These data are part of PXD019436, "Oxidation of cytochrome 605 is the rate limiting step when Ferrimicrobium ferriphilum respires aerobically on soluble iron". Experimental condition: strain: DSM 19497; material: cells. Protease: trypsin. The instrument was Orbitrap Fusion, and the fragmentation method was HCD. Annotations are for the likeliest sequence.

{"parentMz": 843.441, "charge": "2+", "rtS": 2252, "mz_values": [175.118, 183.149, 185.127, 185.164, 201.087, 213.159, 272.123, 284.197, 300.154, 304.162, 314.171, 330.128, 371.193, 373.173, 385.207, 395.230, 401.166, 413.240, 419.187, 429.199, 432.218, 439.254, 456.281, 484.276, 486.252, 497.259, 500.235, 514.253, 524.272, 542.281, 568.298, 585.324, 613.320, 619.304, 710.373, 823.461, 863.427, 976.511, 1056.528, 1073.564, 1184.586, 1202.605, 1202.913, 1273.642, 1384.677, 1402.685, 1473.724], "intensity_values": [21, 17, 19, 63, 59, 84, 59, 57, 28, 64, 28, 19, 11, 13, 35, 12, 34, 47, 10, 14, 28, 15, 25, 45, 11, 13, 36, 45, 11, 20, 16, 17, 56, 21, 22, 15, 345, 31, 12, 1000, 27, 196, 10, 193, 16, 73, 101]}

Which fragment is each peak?
175.118: y1; 185.127: internal LA; 185.164: a2; 201.087: internal AE; 213.159: b2; 272.123: internal AEA; 284.197: b3; 304.162: y2; 314.171: internal LAE; 330.128: internal EAE; 385.207: internal LAEA; 395.230: b4-H2O; 401.166: internal AEAE; 413.240: b4; 419.187: y3; 432.218: y7²⁺; 456.281: a5; 484.276: b5; 585.324: a6; 613.320: b6; 619.304: y5; 710.373: b7; 823.461: b8; 863.427: y7; 976.511: y8; 1056.528: y9-NH3; 1073.564: y9; 1184.586: y10-H2O; 1202.605: y10; 1273.642: y11; 1384.677: y12-H2O; 1402.685: y12; 1473.724: y13

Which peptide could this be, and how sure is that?
VLAEAEPIPFSLDER
P(correct): 99%

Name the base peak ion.
It is y9 at m/z 1073.564: the last 9 residues (PIPFSLDER), charge 1+.

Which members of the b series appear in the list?
b2, b3, b4, b5, b6, b7 and b8.